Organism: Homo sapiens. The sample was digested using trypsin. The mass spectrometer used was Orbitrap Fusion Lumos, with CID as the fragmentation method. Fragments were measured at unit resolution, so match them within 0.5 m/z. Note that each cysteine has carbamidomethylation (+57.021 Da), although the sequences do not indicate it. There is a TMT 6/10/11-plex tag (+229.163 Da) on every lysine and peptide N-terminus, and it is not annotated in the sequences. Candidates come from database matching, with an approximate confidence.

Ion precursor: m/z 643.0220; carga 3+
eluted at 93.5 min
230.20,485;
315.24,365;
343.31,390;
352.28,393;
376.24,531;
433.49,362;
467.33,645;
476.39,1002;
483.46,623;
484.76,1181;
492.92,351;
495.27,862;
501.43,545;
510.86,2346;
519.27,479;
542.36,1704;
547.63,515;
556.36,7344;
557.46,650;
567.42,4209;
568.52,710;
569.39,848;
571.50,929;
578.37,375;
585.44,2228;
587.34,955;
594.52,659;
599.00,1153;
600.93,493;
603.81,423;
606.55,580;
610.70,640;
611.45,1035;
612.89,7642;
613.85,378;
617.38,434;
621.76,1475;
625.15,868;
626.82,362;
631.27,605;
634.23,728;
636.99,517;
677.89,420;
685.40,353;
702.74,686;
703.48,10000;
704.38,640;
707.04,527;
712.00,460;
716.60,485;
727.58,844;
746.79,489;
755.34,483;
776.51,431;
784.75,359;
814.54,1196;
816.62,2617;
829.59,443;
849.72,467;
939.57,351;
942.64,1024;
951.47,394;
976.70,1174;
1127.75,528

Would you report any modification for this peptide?
Nope.

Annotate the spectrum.
* 606.55 = y3 +TEK
* 703.48 = y4 +P
* 352.28 = y4++
* 816.62 = y5 +L
* 976.70 = y6 +C
* 600.93 = y8++ +SH
* 483.46 = b3 +GPV
* 727.58 = b5 +PF
* 814.54 = b6 +S
* 476.39 = b7++ +H
* 556.36 = b8++ +C
* 612.89 = b9++ +L
* 712.00 = b11++ +PT
* 776.51 = b12++ +E
* 704.38 = y4 isotope

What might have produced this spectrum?
GPVPFSHCLPTEK
Conf.: almost certain

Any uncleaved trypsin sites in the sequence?
Count: 0.

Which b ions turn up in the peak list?
b3, b5, b6, b7, b8, b9, b11 and b12.